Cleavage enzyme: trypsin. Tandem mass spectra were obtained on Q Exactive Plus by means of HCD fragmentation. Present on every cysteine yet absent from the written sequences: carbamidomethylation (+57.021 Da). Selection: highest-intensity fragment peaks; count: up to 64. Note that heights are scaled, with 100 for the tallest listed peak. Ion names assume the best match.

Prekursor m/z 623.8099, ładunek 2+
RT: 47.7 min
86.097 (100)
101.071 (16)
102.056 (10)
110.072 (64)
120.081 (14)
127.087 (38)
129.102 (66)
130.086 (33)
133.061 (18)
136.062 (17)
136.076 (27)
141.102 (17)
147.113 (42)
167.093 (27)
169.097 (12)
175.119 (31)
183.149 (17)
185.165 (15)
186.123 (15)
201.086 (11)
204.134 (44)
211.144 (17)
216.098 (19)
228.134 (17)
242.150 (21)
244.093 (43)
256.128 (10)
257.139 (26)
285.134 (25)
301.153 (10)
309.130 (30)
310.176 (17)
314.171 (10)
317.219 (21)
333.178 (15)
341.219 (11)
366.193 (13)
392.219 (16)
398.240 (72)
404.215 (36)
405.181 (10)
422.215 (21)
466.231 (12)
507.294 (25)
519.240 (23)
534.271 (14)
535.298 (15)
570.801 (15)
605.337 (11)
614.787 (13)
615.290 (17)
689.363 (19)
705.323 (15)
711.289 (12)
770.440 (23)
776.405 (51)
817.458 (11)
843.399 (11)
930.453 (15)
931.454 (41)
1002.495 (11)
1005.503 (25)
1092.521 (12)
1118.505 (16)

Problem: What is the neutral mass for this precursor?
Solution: That works out to 1245.605 Da: (m/z − 1.00728) × 2.

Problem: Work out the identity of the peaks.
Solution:
y1: 147.113
y3: 333.178
y4: 404.215
y5: 519.240
y6: 705.323
y10: 1118.505
b2: 186.123
b3: 301.153
b7: 843.399
y1-H2O: 129.102
y1-NH3: 130.086
b2-NH3: 169.097
precursor-NH3(2+): 615.290
internal-N(+0.98)AG: 244.093
immonium L/I: 86.097
immonium Q: 101.071
immonium E: 102.056

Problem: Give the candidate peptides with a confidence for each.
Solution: {"KGDLQWN(+0.98)AGEK": "firm"}

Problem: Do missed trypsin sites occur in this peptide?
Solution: Missed cleavages: 1; C-terminal to K1.

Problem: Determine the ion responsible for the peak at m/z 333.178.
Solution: At m/z 333.178: y3, corresponding to the last 3 residues (GEK), charge 1+.

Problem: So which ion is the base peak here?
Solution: The peak at m/z 86.097 is the ion immonium L/I, which here means the immonium ion of leucine or isoleucine.